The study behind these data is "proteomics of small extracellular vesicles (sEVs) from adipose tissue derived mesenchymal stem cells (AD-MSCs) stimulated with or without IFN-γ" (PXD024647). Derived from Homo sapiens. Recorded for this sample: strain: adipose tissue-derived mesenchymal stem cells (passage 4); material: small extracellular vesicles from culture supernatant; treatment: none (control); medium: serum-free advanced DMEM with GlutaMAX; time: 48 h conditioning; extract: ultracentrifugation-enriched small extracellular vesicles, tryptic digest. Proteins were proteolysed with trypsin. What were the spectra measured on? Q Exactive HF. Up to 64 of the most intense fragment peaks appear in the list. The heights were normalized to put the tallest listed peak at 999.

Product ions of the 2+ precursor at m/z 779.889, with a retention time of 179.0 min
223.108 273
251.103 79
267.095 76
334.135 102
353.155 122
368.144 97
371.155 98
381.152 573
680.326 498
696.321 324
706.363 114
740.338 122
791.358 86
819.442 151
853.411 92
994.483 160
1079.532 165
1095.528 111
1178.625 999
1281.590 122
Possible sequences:
1. (fo)-SQHPYVLTEDTLK (25%)
2. S(fo)QHPYVLTEDTLK (10%)
3. anything else (65%)
The doubt is over which residue is modified.
Fragment assignments, taking the likeliest candidate:
1178.625 → y10
381.152 → b3
819.442 → y7
740.338 → b6
353.155 → a3
1281.590 → b11-18
706.363 → y6
853.411 → b7